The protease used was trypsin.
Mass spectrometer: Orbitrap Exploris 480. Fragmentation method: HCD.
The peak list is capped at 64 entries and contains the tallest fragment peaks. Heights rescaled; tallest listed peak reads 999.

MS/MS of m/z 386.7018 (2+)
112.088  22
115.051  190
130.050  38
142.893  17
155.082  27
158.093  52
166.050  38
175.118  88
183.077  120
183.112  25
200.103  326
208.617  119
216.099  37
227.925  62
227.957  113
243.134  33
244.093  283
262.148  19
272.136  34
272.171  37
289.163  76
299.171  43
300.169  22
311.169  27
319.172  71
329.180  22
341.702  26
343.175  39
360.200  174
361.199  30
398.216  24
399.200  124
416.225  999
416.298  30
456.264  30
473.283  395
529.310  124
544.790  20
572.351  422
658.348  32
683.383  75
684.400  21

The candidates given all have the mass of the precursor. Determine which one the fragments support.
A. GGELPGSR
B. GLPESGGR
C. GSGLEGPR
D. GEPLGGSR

It is A, GGELPGSR.

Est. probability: 0.99
Interpreted peaks:
112.088 immonium R-NH3
115.051 b2+
155.082 int. PG
158.093 y1-NH3+
175.118 y1+
200.103 y4-NH3++
208.617 y4++
216.099 a3+
243.134 int. EL
244.093 b3+
262.148 y2+
319.172 y3+
398.216 y4-H2O+
399.200 y4-NH3+
416.225 y4+
529.310 y5+
658.348 y6+